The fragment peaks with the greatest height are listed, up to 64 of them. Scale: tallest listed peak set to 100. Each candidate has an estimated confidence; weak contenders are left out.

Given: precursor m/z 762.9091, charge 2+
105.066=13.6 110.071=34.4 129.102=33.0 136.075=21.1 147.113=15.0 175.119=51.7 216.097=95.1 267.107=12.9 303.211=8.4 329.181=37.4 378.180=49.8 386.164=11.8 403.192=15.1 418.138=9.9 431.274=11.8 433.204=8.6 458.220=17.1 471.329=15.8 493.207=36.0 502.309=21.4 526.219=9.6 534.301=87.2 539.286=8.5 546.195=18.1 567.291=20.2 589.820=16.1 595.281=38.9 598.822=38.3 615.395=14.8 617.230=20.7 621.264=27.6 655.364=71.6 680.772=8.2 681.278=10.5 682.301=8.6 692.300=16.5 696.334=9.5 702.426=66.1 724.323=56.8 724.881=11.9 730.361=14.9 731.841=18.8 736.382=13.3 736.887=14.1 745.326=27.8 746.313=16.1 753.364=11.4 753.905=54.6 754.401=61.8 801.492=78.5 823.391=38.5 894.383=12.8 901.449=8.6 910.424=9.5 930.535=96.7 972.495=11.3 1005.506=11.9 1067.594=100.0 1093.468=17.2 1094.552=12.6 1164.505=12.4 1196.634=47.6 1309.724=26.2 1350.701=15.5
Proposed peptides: {"SQLEHEVSLAQKR": "99%"}
Formula: C64H109N21O22; Precursor mass error: -1.3 ppm; Matched intensity: 71%; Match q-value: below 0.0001; Observed mass: 1523.804 Da
Peaks accounted for:
1067.594,y9
930.535,y8
216.097,b2
534.301,y9²⁺
801.492,y7
655.364,y11²⁺
702.426,y6
754.401,precursor-NH3²⁺
724.323,b6
753.905,precursor-H2O²⁺
175.119,y1
1196.634,y10
595.281,b5
823.391,b7
598.822,y10²⁺
329.181,b3
110.071,immonium H
1309.724,y11
502.309,y4
567.291,a5
458.220,b4
589.820,y10-H2O²⁺
1350.701,b12
403.192,b7-H2O²⁺
615.395,y5
267.107,EH internal
1094.552,b10
1005.506,b9-H2O
431.274,y3
696.334,a6
910.424,b8
303.211,y2

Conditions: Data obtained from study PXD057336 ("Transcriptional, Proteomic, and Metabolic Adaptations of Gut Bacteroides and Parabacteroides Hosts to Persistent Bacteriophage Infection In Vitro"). The sample was digested using trypsin. How were the spectra acquired? On Orbitrap Exploris 480, using HCD.